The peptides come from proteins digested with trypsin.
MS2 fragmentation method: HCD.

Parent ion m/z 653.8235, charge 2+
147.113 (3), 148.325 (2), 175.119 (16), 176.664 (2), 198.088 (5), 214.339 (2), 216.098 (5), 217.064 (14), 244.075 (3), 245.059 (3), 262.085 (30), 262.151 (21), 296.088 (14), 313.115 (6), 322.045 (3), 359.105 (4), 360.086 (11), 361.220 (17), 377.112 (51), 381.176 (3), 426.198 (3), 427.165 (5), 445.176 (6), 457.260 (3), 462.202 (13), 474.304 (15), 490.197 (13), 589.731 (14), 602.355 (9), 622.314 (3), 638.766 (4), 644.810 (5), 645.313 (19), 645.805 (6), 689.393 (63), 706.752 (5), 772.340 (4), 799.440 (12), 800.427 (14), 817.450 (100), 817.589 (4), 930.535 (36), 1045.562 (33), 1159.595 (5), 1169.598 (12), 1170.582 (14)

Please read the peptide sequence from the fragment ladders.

Since the precursor at m/z 653.8235 has charge 2+, its neutral mass is 1305.632 Da.

y ladder (C-terminus first), start = water + proton (19.018):
y1 175.119: +156.101 = R
y2 262.151: +87.032 = S
y3 361.220: +99.069 = V
y4 474.304: +113.084 = L/I
y5 602.355: +128.051 = Q
y6 689.393: +87.038 = S
y7 817.450: +128.057 = Q
y8 930.535: +113.085 = L/I
y9 1045.562: +115.027 = D
y10 1159.595: +114.033 = N
Interval from the last y ion to the full peptide (MH+): 147.04 = M(+15.99)

For the b series, read from the N-terminus and start from a proton (1.007):
b2 262.085: +261.078 = tentatively C(+57.02) + T, or M(+15.99) + N, order unknown
b3 377.112: +115.027 = D
b4 490.197: +113.085 = L/I

Result: M[Oxidation]NDIQSQIVSR, 1305.635 Da (calculated). Telling L from I takes more than these masses.

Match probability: 99%
Explained peaks:
ion	m/z
y1	175.119
b2-CH4SO	198.088
int(QS)	216.098
b2-H2O	244.075
b2-NH3	245.059
b2	262.085
y2	262.151
b3-CH4SO	313.115
b3-H2O	359.105
b3-NH3	360.086
y3	361.220
b3	377.112
b4-CH4SO	426.198
y8-NH3++	457.260
a4	462.202
y4	474.304
b4	490.197
y5	602.355
precursor-NH3++	645.313
y6	689.393
y7-H2O	799.440
y7-NH3	800.427
y7	817.450
y8	930.535
y9	1045.562
y10	1159.595